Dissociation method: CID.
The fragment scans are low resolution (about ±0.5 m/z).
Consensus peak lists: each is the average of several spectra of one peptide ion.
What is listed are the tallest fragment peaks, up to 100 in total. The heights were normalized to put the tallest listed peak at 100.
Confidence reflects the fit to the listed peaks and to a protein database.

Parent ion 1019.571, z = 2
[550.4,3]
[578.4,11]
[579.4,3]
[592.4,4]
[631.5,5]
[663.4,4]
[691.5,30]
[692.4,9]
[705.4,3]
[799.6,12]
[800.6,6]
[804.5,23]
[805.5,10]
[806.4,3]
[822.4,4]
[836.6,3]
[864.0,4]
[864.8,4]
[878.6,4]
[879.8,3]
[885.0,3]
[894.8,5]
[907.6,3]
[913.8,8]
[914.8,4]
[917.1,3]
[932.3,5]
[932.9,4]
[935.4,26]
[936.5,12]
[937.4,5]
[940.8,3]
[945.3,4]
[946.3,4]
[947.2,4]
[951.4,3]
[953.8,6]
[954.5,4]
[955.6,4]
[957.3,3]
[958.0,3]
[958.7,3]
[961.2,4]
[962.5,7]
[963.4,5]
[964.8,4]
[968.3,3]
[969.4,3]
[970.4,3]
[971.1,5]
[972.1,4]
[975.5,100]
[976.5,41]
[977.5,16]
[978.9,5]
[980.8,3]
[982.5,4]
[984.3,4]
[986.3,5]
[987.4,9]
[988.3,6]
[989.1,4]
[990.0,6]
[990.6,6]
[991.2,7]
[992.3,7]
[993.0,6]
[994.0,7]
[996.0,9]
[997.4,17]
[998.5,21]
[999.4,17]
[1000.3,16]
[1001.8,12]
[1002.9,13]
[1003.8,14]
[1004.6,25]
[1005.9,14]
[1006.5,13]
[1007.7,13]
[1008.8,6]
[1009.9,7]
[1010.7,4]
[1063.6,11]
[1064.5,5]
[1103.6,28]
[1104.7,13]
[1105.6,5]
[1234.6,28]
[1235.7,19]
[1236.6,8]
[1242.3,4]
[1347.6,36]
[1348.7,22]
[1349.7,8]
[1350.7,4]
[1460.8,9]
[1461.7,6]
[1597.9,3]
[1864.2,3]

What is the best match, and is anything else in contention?
IVVEHIIMKPSC[+57.0215]PLFVR [confident]

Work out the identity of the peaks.
550.4 → a5
578.4 → b5
579.4 → b5 M+1
631.5 → y5
663.4 → a6
691.5 → b6
692.4 → b6 M+1
799.6 → y13^2+
804.5 → b7
805.5 → b7 M+1
864.0 → y14^2+
935.4 → b8
936.5 → b8 M+1
975.5 → y8
976.5 → y8 M+1
1063.6 → b9
1064.5 → b9 M+1
1103.6 → y9
1104.7 → y9 M+1
1234.6 → y10
1235.7 → y10 M+1
1347.6 → y11
1348.7 → y11 M+1
1460.8 → y12
1461.7 → y12 M+1
1597.9 → y13

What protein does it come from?
Transmembrane protein 33 (Tmem33, Q9Z142), residues 213 to 229.

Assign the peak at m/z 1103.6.
mz=1103.6; ion=y9; description=the last 9 residues (KPSCPLFVR), charge 1+

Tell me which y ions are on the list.
y5, y8, y9, y10, y11, y12, y13 and y14.

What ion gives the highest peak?
At m/z 975.5: y8, corresponding to the last 8 residues (PSCPLFVR), charge 1+.